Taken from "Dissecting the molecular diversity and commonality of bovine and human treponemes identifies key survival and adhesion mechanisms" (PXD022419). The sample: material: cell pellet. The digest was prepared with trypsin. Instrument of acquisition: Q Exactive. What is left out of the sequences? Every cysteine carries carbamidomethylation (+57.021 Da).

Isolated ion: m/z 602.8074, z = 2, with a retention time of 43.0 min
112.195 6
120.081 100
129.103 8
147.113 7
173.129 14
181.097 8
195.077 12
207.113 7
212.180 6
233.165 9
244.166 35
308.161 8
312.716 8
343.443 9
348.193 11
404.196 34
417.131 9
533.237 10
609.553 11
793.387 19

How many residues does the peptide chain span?
Its length is 10 residues.

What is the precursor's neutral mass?
The value is 1203.600 Da, the product of (m/z − 1.00728) and 2.

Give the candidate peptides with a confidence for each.
NPTVFIECPK (confident, 99%)

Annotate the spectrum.
120.081 [immonium F] | 129.103 [y1-H2O] | 147.113 [y1] | 195.077 [b2-NH3] | 244.166 [y2] | 348.193 [internal-TVF] | 404.196 [y3] | 533.237 [y4] | 793.387 [y6]

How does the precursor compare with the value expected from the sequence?
The theoretical m/z is 602.8052, which gives an error of +3.7 ppm.

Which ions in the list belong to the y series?
y1, y2, y3, y4 and y6.